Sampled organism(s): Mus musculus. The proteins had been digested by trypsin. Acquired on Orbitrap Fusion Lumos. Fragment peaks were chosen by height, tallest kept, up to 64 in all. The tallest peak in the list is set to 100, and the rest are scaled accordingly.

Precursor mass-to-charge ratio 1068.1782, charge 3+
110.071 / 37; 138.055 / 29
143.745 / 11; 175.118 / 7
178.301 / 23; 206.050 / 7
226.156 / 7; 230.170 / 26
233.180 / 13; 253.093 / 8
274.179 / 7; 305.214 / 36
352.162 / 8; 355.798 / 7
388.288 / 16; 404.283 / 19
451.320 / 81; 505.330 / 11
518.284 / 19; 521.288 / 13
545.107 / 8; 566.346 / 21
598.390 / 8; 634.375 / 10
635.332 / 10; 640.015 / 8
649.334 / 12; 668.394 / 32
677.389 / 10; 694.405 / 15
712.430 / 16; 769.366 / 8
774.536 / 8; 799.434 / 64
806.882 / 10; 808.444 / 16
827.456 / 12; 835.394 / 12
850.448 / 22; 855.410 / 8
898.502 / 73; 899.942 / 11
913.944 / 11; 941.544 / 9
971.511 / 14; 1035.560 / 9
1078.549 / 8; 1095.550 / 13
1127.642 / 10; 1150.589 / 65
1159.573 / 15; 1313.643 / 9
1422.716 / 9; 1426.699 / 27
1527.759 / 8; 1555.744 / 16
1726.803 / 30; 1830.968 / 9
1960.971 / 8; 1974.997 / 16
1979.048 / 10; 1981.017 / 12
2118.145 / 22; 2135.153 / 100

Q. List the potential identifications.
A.
#1 [TMTpro]-VTYMVHDFEEGGGVAM[Oxidation]GMYNQDK[TMTpro] (confident)

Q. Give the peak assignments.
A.
* 451.320 = y1
* 898.502 = b5
* 1150.589 = b7
* 799.434 = b4
* 110.071 = imm. H
* 305.214 = whole tag
* 668.394 = b3
* 1726.803 = b13
* 1426.699 = b9
* 566.346 = y2
* 518.284 = b6 2+
* 404.283 = b1
* 1555.744 = b10
* 808.444 = y4
* 694.405 = y3
* 1159.573 = y7
* 971.511 = y5
* 835.394 = b12 2+
* 649.334 = b8 2+
* 505.330 = b2
* 806.882 = b11 2+
* 1035.560 = b6
* 1313.643 = y9-CH4SO
* 769.366 = b10-H2O 2+
* 352.162 = internal-VHD
* 253.093 = internal-HD